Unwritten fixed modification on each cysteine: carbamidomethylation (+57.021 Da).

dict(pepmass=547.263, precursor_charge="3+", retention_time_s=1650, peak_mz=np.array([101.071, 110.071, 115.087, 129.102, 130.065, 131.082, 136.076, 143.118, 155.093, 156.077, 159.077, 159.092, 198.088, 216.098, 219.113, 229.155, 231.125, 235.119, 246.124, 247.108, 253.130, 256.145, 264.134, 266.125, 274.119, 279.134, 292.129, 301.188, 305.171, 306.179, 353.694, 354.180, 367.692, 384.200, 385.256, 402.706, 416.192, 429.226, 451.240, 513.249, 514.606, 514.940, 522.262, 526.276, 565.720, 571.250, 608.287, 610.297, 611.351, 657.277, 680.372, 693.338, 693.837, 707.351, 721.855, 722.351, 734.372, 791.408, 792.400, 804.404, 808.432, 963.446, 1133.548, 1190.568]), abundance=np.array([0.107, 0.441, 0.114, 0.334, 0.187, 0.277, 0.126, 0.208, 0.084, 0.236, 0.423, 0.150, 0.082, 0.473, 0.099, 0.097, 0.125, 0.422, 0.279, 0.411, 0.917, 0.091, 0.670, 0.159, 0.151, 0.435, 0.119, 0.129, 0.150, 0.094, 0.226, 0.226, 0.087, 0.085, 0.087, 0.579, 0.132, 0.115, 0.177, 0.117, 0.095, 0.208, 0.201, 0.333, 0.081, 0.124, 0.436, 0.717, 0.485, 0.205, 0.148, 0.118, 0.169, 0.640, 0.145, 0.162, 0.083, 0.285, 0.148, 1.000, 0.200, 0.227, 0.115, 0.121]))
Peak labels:
* 229.155 = y2+
* 385.256 = y3+
* 611.351 = y5+
* 306.179 = y5++
* 451.240 = b4+
* 734.372 = b6+
* 367.692 = b6++
* 680.372 = y6-H3PO4+
* 808.432 = y7-H3PO4+
* 305.171 = b3-H2O+
* 514.606 = precursor-H3PO4+++
* 101.071 = Q immonium
* 110.071 = H immonium
* 159.092 = W immonium
Top candidate: GKHQPWQS(ph)PERPL (confidence 90%)
Mods: phosphorylation on S8; Elemental formula: C70H107N22O22P; Calculated mass: 1638.7668 Da; Intensity explained: 15%; Bond coverage: 5 of 12; Source protein: Zinc phosphodiesterase ELAC protein 2 (ELAC2, Q9BQ52); Organism: Homo sapiens; Neutral mass: 1638.767 Da; Order taken from the database: G1-Q4, P5-W6, Q7-S8, P9-E10, P12-L13

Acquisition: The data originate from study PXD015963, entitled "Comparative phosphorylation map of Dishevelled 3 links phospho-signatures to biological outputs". organism=Homo sapiens. Experimental condition: strain: HEK293T; material: cells, anti-FLAG immunoprecipitate (DVL3 gel band); genotype: FLAG-DVL3 overexpression; treatment: CK1ε co-expression; extract: TiO2 phosphopeptide enrichment. Digestion protease: trypsin. Tandem mass spectra were obtained on LTQ Orbitrap Elite by means of HCD fragmentation.